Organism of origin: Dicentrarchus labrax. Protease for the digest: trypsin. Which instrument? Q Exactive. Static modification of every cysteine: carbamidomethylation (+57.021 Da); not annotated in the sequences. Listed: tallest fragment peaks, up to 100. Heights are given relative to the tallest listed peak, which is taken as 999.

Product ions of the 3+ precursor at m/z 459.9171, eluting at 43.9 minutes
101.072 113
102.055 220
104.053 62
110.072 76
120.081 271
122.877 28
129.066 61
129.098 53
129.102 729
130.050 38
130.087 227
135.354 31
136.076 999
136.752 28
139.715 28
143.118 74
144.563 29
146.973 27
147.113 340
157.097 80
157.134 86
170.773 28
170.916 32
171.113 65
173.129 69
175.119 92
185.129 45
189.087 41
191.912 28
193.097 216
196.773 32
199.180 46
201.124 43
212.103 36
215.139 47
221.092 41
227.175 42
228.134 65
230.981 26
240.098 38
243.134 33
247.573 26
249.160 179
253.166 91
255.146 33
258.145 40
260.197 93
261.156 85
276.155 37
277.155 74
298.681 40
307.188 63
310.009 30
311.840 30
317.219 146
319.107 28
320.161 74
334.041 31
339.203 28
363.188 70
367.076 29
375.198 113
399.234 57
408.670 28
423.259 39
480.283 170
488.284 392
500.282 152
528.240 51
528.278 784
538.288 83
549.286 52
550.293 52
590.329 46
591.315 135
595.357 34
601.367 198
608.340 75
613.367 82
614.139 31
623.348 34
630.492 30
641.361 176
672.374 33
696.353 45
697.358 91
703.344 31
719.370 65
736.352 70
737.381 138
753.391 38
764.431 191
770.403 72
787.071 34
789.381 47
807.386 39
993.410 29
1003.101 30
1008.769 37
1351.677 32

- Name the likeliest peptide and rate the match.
  IREEIEQYGIK, 0.99

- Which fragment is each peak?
  immonium Q = 101.072; immonium E = 102.055; y1-H2O = 129.102; y1-NH3 = 130.087; immonium Y = 136.076; y1 = 147.113; b2-NH3 = 253.166; y2 = 260.197; y3 = 317.219; b3 = 399.234; y4 = 480.283; a4 = 500.282; b4 = 528.278; y5-NH3 = 591.315; y5 = 608.340; a5 = 613.367; b5-H2O = 623.348; b5 = 641.361; y6-H2O = 719.370; y6 = 737.381; b6 = 770.403